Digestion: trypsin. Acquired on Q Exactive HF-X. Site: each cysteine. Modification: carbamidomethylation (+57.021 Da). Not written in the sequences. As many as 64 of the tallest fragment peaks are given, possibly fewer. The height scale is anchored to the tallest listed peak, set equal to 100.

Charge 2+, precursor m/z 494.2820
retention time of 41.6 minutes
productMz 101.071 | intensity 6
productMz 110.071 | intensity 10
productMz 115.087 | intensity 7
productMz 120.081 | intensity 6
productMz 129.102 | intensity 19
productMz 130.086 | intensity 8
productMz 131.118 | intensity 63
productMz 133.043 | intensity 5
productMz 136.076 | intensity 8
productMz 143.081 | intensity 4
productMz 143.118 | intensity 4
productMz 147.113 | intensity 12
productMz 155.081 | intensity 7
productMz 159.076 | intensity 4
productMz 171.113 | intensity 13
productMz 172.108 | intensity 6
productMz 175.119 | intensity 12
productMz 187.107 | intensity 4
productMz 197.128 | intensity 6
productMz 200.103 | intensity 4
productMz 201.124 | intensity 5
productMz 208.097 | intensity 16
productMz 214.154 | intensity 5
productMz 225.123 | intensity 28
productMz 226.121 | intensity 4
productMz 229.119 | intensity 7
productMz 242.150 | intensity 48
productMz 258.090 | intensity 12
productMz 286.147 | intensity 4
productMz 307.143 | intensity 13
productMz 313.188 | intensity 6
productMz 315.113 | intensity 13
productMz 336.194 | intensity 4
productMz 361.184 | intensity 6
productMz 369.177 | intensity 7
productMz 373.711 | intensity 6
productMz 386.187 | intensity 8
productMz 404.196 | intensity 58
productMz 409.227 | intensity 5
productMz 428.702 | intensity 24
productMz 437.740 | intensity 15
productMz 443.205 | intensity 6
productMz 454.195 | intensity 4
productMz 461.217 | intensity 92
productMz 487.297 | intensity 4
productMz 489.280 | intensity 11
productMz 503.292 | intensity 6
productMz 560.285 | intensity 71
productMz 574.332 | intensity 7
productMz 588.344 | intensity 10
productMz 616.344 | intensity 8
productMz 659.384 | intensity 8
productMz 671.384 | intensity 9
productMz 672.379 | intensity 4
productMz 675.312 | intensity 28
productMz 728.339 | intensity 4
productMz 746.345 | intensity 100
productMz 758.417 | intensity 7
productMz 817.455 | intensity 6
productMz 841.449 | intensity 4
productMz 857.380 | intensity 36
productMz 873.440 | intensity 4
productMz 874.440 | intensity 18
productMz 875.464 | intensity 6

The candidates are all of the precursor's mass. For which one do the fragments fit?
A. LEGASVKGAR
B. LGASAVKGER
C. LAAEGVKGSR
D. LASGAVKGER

Answer: B

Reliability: confident, 99%
Peaks accounted for: 143.12 (a(2)) | 171.11 (b(2)) | 175.12 (y(1)) | 214.15 (a(3)) | 242.15 (b(3)) | 286.15 (y(2)-H2O) | 361.18 (y(3)) | 373.71 (y(7)++) | 409.23 (y(8)++) | 437.74 (y(9)++) | 489.28 (y(4)) | 588.34 (y(5)) | 659.38 (y(6)) | 817.46 (y(8))